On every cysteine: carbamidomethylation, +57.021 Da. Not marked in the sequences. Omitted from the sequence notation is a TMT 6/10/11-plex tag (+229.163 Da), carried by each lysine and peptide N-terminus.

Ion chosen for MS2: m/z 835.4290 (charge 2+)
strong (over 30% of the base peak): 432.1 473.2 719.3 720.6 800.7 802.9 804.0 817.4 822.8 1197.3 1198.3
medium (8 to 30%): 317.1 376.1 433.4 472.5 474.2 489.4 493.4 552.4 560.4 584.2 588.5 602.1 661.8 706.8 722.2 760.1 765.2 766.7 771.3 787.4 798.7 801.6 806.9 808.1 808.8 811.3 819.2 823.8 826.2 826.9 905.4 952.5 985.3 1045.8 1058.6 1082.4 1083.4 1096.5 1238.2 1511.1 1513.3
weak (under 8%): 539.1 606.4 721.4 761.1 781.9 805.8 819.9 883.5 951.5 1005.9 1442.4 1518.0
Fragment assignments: y1 376.1 | y2 473.2 | y3 602.1 | y4 765.2 | y6 951.5 | y7 1082.4 | b1 317.1 | b2 432.1 | b5 719.3 | b7 905.4 | b9 1197.3 | y3-H2O 584.2 | prec-H2O(2+) 826.2 | y2 iso1 474.2 | b9 iso1 1198.3
Match: SDGVMGEYEPK
Certainty: 0.99
Mods: only the fixed ones; Molecular formula: C67[13C]8H118N14[15N]2O24S; Precursor mass error: -0.0 ppm; Order not shown by the fragments: G3-V4, G6-E7

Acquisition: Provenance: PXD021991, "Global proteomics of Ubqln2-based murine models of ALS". Species listed for the study: Homo sapiens and Mus musculus. Sample details: material: hippocampus; tmt channels: Ubqln2 knockout and wild type littermates mixed; method: TMT10-plex SPS-MS3, Orbitrap Fusion; fraction: 9. Proteins were proteolysed with trypsin. Tandem mass spectra were obtained by CID. Fragments were measured at unit resolution, so match them within 0.5 m/z.